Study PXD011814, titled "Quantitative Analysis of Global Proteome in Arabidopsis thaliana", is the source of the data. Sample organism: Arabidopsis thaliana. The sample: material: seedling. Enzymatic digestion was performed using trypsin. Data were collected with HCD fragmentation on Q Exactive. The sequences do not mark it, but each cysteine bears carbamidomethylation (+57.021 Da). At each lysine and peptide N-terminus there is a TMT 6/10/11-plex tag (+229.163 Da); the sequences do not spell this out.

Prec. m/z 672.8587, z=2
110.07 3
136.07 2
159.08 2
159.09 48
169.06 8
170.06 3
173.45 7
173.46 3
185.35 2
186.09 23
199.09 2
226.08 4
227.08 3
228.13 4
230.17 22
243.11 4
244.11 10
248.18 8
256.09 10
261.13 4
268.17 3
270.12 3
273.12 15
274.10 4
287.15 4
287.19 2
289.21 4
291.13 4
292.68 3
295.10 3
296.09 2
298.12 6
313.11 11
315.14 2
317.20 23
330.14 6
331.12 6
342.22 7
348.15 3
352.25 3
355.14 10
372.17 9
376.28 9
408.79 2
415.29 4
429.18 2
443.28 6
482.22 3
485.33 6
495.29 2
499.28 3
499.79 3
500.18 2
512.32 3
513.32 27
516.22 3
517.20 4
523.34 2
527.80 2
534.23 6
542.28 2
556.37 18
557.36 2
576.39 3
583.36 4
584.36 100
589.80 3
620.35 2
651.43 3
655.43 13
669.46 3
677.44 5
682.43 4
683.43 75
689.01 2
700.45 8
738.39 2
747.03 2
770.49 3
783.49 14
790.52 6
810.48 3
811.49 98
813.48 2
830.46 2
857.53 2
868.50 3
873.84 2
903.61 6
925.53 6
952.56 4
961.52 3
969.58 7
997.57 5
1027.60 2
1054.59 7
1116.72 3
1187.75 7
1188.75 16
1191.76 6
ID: SPVAVQWGQGS
Estimated probability: 99%
PTMs: only the fixed ones | Molecular formula: C57[13C]4H94N15[15N]O18 | Theoretical neutral mass: 1343.7037 Da | Error: -0.6 ppm | Intensity explained: 67% | Order not shown by the fragments: P2-V3, Q9-S11
Peak annotations: Imm-W 159.09, int(GQ) 186.09, int(VQ) 228.13, intact tag 230.17, int(GQG) 243.11, int(WG) 244.11, int(PVA) 268.17, y3-18 273.12, y3-17 274.10, int(QW-28) 287.15, a1 289.21, y3 291.13, int(QW) 315.14, b1 317.20, y4-18 330.14, y4-17 331.12, y4 348.15, int(QWG) 372.17, a3 485.33, int(PVAVQ) 495.29, b3 513.32, y5-18 516.22, y5-17 517.20, y5 534.23, a4 556.37, b4 584.36, a5 655.43, b5 683.43, a6 783.49, b6 811.49, b7 997.57, b8 1054.59